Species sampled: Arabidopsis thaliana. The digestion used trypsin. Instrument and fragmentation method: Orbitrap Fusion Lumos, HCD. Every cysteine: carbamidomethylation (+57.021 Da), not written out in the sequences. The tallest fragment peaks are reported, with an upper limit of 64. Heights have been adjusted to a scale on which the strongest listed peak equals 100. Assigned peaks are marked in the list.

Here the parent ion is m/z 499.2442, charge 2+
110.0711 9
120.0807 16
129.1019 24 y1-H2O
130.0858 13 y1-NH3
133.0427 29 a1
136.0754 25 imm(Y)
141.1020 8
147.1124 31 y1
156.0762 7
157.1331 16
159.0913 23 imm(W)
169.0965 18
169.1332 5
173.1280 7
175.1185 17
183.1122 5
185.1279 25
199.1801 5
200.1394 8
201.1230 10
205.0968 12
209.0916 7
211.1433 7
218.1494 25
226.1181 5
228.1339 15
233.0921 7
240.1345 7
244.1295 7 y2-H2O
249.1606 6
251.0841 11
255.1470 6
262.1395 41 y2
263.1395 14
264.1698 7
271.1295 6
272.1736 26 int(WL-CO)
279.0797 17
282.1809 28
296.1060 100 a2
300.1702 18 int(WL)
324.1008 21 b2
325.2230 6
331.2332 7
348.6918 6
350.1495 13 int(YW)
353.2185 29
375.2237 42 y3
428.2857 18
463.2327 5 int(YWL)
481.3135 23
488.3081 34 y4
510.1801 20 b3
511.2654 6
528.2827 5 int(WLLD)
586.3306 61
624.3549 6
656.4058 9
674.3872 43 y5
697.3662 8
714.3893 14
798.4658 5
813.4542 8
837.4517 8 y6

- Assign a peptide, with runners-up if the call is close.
  CYWLLDK
Confidence in the match: very high, 99%

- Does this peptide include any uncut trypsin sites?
  The peptide contains none.

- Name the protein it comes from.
  Calmodulin-binding transcription activator 5 (CAMTA5, O23463), residues 126 to 132; it is shared, with other genes numbering 5.